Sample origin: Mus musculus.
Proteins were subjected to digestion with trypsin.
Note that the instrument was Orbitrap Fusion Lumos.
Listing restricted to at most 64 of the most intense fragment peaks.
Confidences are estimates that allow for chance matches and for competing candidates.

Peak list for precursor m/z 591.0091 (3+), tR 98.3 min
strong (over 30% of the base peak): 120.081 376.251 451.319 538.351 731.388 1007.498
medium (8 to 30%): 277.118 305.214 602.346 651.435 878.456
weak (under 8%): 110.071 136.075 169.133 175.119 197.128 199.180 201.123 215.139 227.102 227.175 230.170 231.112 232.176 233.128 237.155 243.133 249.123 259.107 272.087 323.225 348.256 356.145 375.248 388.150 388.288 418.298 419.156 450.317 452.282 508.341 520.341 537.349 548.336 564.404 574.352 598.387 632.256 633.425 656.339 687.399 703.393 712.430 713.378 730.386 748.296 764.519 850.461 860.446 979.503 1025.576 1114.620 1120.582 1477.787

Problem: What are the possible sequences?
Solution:
  [TMTpro]-APEEFELLSK[TMTpro] 99%

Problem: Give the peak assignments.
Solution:
mz,ion
120.081,Imm-F
199.180,internal LL-CO
201.123,internal LS
215.139,internal EL-CO
227.102,internal PE
227.175,internal LL
243.133,internal EL
249.123,internal EF-CO
259.107,internal EF-H2O
277.118,internal EF
305.214,intact tag
348.256,a1
356.145,internal PEE
376.251,b1
451.319,y1
520.341,y2-H2O
538.351,y2
574.352,a3
602.346,b3
632.256,internal PEEFE
633.425,y3-H2O
651.435,y3
703.393,a4
713.378,b4-H2O
731.388,b4
764.519,y4
850.461,a5
860.446,b5-H2O
878.456,b5
979.503,a6
1007.498,b6
1120.582,b7

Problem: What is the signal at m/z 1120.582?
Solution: The m/z 1120.582 peak is b7, meaning the first 7 residues (APEEFEL), charge 1+.

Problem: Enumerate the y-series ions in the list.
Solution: y1, y2, y3 and y4.